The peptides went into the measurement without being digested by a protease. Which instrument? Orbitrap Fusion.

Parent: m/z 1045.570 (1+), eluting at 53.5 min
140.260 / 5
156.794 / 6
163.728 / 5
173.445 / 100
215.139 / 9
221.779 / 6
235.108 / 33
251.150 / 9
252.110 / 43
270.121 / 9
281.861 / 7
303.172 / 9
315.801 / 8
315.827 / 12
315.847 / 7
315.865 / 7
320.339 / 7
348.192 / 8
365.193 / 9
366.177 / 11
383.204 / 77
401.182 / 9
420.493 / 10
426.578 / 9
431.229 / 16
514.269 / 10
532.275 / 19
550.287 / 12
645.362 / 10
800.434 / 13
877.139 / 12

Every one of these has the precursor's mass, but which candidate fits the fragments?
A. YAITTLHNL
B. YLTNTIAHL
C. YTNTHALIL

A, that is, YAITTLHNL. Compare the matched b and y ions: 5 for A, 0 for B and 0 for C.

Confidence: high, 99%
Peak labels:
b2: 235.108
b3: 348.192
y3-H2O: 365.193
y3: 383.204
b4-H2O: 431.229
b5-H2O: 532.275
b5: 550.287
b6-H2O: 645.362
b7: 800.434